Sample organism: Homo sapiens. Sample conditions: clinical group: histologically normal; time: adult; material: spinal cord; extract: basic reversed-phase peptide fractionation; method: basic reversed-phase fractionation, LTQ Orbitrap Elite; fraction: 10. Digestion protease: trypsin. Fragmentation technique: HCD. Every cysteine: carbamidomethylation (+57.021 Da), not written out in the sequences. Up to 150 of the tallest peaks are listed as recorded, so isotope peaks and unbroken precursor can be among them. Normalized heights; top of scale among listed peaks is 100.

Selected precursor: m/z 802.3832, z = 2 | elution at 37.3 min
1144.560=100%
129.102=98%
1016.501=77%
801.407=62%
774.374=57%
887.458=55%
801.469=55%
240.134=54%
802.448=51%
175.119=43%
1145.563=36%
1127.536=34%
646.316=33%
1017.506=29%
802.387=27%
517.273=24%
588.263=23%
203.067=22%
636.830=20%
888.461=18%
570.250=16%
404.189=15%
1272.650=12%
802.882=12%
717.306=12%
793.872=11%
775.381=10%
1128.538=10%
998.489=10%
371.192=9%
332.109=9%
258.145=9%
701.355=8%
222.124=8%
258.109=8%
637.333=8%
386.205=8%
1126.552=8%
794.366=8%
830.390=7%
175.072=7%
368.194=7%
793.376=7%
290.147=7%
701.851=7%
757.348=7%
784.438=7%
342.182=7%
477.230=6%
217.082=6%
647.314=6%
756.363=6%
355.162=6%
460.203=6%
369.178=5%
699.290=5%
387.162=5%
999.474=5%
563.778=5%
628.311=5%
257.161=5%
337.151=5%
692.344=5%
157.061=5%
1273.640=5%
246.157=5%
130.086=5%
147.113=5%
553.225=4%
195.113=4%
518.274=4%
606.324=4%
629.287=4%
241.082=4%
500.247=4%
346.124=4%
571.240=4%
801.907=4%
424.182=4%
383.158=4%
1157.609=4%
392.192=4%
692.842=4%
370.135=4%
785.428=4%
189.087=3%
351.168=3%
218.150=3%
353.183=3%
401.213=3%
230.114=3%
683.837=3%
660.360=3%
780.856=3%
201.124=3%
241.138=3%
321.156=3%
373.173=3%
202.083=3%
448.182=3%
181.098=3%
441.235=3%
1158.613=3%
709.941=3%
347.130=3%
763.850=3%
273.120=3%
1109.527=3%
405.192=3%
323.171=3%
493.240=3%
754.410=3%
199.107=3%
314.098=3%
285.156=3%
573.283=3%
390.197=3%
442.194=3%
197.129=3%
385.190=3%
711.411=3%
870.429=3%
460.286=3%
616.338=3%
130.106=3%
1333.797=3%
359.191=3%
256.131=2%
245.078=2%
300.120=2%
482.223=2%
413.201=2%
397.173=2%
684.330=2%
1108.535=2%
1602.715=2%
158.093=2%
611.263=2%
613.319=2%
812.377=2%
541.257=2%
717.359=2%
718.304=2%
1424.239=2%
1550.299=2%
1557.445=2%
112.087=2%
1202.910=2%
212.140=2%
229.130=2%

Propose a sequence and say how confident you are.
SN[+0.9840]EKQELQELNDR (secure)

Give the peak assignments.
y1 at 175.12 | y2 at 290.15 | y3 at 404.19 | y4 at 517.27 | y5 at 646.32 | y6 at 774.37 | y7 at 887.46 | y8 at 1016.50 | y9 at 1144.56 | y10 at 1272.65 | y10++ at 636.83 | y11++ at 701.36 | b2 at 203.07 | b3 at 332.11 | b4 at 460.20 | b5 at 588.26 | b6 at 717.31 | b7 at 830.39 | y1-NH3 at 158.09 | y2-NH3 at 273.12 | y3-NH3 at 387.16 | y4-NH3 at 500.25 | y5-H2O at 628.31 | y5-NH3 at 629.29 | y6-H2O at 756.36 | y6-NH3 at 757.35 | y7-NH3 at 870.43 | y8-H2O at 998.49 | y8-NH3 at 999.47 | y9-H2O at 1126.55 | y9-NH3 at 1127.54 | y9-H2O++ at 563.78 | y11-H2O++ at 692.34 | b3-H2O at 314.10 | b4-H2O at 442.19 | b5-H2O at 570.25 | b5-NH3 at 571.24 | b6-H2O at 699.29 | b7-H2O at 812.38 | a2 at 175.07 | parent-H2O++ at 793.38 | parent-NH3++ at 793.87 | parent++ at 802.39 | internal N[+0.9840]E-CO at 217.08 | internal QE-CO at 230.11 | internal EK-H2O at 240.13 | internal N[+0.9840]E at 245.08 | internal KQ at 257.16 | internal QE at 258.11 | internal EK at 258.15 | internal QEL-H2O at 353.18 | internal N[+0.9840]EK-H2O at 355.16 | internal EKQ-H2O at 368.19 | internal QEL at 371.19 | internal N[+0.9840]EK at 373.17 | internal EKQ at 386.21 | immonium R-NH3 at 112.09 | internal EK-H2O M+1 at 241.14 | y3 M+1 at 405.19 | y4 M+1 at 518.27 | y10++ M+1 at 637.33 | y5 M+1 at 647.31 | y11-H2O++ M+1 at 692.84 | y11++ M+1 at 701.85 | b6 M+1 at 718.30 | y6 M+1 at 775.38 | parent++ M+1 at 802.88 | y7 M+1 at 888.46 | y8 M+1 at 1017.51 | y9-NH3 M+1 at 1128.54 | y9 M+1 at 1145.56